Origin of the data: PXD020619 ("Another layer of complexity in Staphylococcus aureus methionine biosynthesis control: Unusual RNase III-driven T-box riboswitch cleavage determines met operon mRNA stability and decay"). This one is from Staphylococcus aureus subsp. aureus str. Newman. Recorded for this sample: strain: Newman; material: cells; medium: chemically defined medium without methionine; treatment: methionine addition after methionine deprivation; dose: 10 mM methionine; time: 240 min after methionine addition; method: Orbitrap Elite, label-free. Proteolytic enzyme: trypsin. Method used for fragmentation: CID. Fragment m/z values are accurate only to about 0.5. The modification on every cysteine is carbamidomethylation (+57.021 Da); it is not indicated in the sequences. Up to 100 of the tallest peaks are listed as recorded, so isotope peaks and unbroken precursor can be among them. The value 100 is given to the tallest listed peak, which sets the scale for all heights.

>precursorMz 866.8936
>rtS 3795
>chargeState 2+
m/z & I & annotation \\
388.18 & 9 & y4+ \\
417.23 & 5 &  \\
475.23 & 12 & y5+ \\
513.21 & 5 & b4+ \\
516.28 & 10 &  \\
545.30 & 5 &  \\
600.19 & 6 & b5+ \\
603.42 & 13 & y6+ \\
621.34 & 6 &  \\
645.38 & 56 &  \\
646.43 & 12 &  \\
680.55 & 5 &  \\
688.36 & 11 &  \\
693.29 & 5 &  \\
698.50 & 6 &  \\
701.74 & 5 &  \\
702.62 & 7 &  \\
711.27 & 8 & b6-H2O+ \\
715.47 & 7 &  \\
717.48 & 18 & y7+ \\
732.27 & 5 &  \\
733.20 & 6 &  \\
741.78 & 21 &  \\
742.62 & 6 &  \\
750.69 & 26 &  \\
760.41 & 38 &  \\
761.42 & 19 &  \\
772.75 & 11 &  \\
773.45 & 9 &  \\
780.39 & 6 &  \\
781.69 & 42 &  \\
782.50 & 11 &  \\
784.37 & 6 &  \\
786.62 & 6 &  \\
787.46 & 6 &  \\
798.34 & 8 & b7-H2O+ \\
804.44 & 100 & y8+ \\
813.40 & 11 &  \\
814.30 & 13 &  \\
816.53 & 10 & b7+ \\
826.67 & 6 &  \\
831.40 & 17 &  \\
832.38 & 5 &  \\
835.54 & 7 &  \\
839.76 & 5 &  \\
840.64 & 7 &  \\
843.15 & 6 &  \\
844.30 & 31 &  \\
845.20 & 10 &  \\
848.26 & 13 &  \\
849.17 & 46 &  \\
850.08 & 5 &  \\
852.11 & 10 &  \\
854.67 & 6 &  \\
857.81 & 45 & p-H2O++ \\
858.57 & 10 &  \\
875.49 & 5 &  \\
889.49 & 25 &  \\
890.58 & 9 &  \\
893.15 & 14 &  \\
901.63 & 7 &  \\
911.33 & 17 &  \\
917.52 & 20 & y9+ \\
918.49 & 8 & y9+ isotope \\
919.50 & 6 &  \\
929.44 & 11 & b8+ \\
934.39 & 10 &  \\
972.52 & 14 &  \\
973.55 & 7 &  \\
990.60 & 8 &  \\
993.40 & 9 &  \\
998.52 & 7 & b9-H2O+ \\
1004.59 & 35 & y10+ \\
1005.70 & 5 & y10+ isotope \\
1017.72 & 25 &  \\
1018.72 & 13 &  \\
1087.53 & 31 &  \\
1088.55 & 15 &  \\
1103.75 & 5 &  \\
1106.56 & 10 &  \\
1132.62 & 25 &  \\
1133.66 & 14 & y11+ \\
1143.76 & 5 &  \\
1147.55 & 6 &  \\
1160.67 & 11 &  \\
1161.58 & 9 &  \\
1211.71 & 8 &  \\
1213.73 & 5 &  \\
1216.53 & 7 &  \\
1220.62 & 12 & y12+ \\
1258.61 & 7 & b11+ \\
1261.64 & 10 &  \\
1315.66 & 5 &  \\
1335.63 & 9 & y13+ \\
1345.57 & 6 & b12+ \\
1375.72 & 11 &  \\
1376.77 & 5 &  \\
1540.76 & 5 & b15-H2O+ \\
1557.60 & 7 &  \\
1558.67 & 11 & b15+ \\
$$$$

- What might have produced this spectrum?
  SYFDSESISNQSGGVR, 99%

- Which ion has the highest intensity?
  Ion y8+ is the peak at m/z 804.44: the last 8 residues (SNQSGGVR), charge 1+.